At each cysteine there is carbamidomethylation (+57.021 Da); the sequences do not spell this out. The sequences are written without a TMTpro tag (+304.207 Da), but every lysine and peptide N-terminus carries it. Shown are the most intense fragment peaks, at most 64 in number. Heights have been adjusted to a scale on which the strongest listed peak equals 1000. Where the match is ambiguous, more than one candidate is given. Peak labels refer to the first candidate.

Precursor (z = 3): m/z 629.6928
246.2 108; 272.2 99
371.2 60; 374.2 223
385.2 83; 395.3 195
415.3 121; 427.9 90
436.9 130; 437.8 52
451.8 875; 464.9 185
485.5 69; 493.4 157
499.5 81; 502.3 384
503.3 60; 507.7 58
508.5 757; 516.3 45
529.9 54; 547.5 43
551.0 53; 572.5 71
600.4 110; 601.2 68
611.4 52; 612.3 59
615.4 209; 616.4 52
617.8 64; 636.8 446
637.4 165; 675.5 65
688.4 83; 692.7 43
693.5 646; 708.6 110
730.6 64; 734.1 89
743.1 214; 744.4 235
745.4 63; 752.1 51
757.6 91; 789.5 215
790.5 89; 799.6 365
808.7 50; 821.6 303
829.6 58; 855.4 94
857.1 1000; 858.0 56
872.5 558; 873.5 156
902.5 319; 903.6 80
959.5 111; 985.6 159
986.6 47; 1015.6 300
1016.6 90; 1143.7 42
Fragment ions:
- b12(2+), 857.1
- b5(2+), 451.8
- b6(2+), 508.5
- b9(2+), 693.5
- y7, 872.5
- b8(2+), 636.8
- y4, 502.3
- b5, 902.5
- b11(2+), 821.6
- b6, 1015.6
- y6, 744.4
- y3, 374.2
- b4, 789.5
- y5, 615.4
- b4(2+), 395.3
- y8, 985.6
- y8(2+), 493.4
- y7 13C, 873.5
- y7(2+), 436.9
- y2, 246.2
- y7-17, 855.4
- b10(2+), 757.6
- y7-18(2+), 427.9
- b6 13C, 1016.6
- b4 13C, 790.5
- b6-18(2+), 499.5
- b5 13C, 903.6
- b7(2+), 572.5
- b3, 675.5
- y6 13C, 745.4
- y4 13C, 503.3
- y5 13C, 616.4
- y8 13C, 986.6
- b2, 547.5
- b7, 1143.7
Best match: ELQNLIQELQQAR
Est. probability: 0.99
Formula: C75[13C]7H140N22[15N]2O26
Calculated mass: 1886.0546 Da
Share of listed intensity explained: 76%
Species: Homo sapiens
Order taken from the database: E1-L2

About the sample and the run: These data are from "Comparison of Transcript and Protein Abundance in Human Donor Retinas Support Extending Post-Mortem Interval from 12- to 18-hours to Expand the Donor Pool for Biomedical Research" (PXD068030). The biological source of the sample is Homo sapiens. Sample conditions: material: retina (macular punch inferior to fovea); mixed in multiplex: post-mortem interval 12 h and 18 h, 7 donors; fraction: high pH fraction 29% acetonitrile. Digestion: trypsin. Mass spectrometer Orbitrap Eclipse, fragmentation CID. Low-resolution MS/MS; allow 0.5 m/z on fragment masses.